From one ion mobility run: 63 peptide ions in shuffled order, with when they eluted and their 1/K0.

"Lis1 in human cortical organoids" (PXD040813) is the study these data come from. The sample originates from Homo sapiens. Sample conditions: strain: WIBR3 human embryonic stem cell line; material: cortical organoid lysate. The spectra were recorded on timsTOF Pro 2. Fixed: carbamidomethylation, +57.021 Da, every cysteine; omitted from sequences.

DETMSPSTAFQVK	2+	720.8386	44.8	0.960
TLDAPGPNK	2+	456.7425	32.4	0.783
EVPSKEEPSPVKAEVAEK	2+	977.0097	19.2	1.087
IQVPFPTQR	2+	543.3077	44.7	0.832
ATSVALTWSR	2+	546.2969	38.3	0.856
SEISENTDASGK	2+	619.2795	8.3	0.868
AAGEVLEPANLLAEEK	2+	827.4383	57.7	1.020
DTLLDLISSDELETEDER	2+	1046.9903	84.7	1.148
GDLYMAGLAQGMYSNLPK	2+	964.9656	71.0	1.118
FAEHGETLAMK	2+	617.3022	20.9	0.905
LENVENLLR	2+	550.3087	38.4	0.854
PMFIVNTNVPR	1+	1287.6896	51.0	1.544
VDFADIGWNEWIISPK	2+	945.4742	90.2	1.062
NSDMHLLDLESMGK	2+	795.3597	53.8	0.999
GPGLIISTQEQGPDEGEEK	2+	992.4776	41.7	1.099
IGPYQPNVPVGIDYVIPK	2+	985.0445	71.1	1.106
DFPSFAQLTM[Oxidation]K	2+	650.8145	61.2	0.897
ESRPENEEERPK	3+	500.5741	3.6	0.780
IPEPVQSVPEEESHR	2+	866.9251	29.2	1.019
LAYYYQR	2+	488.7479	23.4	0.806
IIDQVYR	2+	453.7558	23.2	0.767
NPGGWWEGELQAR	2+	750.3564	53.8	0.979
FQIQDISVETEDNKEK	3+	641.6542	44.9	0.892
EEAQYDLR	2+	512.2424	17.2	0.823
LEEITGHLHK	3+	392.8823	15.1	0.674
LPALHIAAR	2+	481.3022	31.1	0.831
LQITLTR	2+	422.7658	35.1	0.752
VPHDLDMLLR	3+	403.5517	51.6	0.714
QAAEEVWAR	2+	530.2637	23.6	0.827
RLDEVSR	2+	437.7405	4.2	0.769
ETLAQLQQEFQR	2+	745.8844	53.3	0.975
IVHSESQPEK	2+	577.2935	3.8	0.861
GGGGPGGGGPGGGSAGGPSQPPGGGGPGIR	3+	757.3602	25.1	0.849
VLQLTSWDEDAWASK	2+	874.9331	64.9	1.057
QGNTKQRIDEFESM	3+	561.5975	33.4	0.761
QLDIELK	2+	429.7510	39.1	0.788
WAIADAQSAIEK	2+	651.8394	48.5	0.903
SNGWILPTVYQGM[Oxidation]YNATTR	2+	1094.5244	64.0	1.207
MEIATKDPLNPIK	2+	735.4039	43.2	0.988
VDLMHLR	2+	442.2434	34.1	0.791
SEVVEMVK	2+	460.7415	23.8	0.778
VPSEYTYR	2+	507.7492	17.4	0.824
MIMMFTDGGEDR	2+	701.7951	52.3	0.941
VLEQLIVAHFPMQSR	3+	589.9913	63.4	0.851
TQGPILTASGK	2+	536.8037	18.2	0.823
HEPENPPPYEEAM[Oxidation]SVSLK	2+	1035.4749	37.7	1.132
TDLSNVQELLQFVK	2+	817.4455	84.7	1.025
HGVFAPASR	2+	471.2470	9.9	0.778
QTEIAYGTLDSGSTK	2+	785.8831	33.3	0.994
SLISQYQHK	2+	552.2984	15.5	0.871
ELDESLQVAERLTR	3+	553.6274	51.1	0.820
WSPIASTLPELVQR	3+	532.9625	69.2	0.756
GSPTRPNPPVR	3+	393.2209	9.6	0.719
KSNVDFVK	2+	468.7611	9.6	0.790
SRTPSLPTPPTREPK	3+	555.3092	23.2	0.837
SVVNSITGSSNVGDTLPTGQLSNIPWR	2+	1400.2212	73.6	1.308
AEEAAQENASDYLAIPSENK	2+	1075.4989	48.1	1.156
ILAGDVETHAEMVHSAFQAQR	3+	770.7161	47.2	0.933
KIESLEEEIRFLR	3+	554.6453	59.1	0.821
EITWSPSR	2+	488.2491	27.9	0.774
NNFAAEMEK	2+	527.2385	21.1	0.822
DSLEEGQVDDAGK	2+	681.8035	20.4	0.919
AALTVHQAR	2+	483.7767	6.6	0.823